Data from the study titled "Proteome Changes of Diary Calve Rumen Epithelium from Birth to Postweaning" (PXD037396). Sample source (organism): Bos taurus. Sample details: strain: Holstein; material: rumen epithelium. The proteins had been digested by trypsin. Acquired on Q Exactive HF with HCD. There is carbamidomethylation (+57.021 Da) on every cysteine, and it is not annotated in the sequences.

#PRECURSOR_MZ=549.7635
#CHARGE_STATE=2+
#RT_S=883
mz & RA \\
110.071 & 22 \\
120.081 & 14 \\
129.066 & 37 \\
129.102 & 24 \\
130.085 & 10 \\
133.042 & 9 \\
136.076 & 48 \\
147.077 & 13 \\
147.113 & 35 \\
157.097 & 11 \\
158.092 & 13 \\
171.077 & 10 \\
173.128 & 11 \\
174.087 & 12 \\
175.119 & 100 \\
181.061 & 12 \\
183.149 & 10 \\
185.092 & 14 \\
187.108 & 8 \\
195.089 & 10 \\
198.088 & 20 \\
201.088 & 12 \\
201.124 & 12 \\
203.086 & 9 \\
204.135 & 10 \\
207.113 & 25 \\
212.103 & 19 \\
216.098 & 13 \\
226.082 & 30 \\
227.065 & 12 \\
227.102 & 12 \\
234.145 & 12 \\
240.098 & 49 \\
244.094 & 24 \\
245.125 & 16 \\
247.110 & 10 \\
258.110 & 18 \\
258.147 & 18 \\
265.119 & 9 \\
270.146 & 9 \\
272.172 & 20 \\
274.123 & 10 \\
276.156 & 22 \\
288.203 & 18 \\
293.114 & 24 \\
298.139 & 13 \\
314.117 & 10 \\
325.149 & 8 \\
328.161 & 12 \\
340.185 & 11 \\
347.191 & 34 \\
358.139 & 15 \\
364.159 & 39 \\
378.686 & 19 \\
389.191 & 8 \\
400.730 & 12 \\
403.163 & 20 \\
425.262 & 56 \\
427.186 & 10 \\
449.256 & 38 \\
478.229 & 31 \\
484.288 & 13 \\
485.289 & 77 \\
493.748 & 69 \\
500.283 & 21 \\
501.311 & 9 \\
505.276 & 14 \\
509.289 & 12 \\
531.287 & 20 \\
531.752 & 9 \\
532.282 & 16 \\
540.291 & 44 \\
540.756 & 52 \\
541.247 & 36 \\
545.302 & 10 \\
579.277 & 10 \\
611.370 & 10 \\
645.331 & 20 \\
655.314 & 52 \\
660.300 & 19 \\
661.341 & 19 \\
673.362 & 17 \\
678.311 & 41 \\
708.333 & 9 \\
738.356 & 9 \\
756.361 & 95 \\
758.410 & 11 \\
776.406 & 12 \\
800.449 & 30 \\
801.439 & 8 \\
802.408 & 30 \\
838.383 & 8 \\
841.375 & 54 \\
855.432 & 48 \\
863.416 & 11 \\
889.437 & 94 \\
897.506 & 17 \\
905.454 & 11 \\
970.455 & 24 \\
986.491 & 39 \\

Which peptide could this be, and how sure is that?
QDVTDDHIR
Est. probability: 99%

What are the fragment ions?
175.119 -> y1, 756.361 -> y6, 425.262 -> y3, 655.314 -> y5, 540.756 -> parent-H2O 2+, 855.432 -> y7, 540.291 -> y4, 541.247 -> parent-NH3 2+, 226.082 -> b2-H2O, 244.094 -> b2, 970.455 -> y8, 110.071 -> imm H, 378.686 -> y6 2+, 288.203 -> y2, 216.098 -> a2, 158.092 -> y1-NH3, 227.065 -> b2-NH3, 328.161 -> y5 2+, 427.186 -> b4-NH3, 738.356 -> y6-H2O, 325.149 -> b3-H2O

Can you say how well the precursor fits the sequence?
The error is +2.1 ppm, given a calculated m/z of 549.7624.

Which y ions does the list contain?
y1, y2, y3, y4, y5, y6, y7 and y8.

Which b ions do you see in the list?
b2.

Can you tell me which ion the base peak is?
m/z 175.119 is labelled y1, which refers to the last residue (R), charge 1+.